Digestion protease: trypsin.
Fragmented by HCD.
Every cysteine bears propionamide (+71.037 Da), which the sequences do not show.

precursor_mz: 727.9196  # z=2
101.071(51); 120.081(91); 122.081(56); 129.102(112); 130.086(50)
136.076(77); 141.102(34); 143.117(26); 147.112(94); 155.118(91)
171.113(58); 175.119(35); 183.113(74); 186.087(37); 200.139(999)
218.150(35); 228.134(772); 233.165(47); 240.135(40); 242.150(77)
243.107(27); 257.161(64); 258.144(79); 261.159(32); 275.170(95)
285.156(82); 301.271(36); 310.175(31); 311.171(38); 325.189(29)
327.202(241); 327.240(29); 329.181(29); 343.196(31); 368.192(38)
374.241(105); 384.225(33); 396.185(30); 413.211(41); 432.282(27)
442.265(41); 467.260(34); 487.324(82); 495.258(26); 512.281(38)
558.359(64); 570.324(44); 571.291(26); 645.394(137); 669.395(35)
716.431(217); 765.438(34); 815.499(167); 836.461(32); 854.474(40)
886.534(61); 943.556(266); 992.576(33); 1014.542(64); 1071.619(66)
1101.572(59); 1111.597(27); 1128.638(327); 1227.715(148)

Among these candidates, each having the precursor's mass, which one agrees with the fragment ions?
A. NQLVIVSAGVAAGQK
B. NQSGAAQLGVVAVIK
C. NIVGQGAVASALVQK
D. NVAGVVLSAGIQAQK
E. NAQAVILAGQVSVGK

Answer: C
Matching b and y ions: 3 for A, 2 for B, 17 for C, 3 for D and 2 for E.

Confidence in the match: 0.99
Fragment matches: y1+ = 147.112, y2+ = 275.170, y3+ = 374.241, y4+ = 487.324, y5+ = 558.359, y6+ = 645.394, y7+ = 716.431, y8+ = 815.499, y9+ = 886.534, y10+ = 943.556, y11+ = 1071.619, y12+ = 1128.638, y13+ = 1227.715, b2+ = 228.134, b3+ = 327.202, b4+ = 384.225, b5+ = 512.281, y1-H2O+ = 129.102, y1-NH3+ = 130.086, y2-H2O+ = 257.161, y2-NH3+ = 258.144, y12-NH3+ = 1111.597, b3-NH3+ = 310.175, b5-NH3+ = 495.258, a2+ = 200.139, internal AV-CO = 143.117, internal AV = 171.113, internal GQ = 186.087, internal AVA = 242.150, internal GQG = 243.107, internal VGQ = 285.156, internal AVAS = 329.181, internal ASAL = 343.196, immonium Q = 101.071